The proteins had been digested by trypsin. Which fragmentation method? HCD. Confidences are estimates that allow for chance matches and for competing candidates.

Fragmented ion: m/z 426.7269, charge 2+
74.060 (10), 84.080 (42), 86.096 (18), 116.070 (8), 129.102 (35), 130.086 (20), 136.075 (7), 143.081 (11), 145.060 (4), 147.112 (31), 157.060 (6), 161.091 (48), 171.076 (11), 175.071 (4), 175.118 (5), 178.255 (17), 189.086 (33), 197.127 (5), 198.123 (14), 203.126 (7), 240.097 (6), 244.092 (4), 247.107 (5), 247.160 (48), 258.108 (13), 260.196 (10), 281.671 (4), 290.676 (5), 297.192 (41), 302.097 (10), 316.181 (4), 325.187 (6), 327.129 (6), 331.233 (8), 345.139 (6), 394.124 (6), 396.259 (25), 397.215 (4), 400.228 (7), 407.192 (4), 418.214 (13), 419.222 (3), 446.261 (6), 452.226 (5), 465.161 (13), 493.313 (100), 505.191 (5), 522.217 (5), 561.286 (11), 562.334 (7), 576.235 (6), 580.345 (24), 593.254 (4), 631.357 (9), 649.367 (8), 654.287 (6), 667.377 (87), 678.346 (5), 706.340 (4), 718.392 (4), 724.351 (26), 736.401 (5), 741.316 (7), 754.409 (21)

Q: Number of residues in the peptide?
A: A total of 7 residues.

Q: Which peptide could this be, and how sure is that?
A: KYDDAIK [almost certain]

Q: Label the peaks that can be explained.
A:
147.11,y1
260.20,y2
331.23,y3
446.26,y4
561.29,y5
724.35,y6
407.19,b3
522.22,b4
593.25,b5
706.34,b6
129.10,y1-H2O
130.09,y1-NH3
505.19,b4-NH3
576.24,b5-NH3
678.35,a6
418.21,prec-NH3++
84.08,immonium K-NH3
86.10,immonium L/I
136.08,immonium Y

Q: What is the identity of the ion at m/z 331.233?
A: m/z 331.233: y3, the last 3 residues (AIK), charge 1+.

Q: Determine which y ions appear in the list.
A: y1, y2, y3, y4, y5 and y6.

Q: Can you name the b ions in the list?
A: b3, b4, b5 and b6.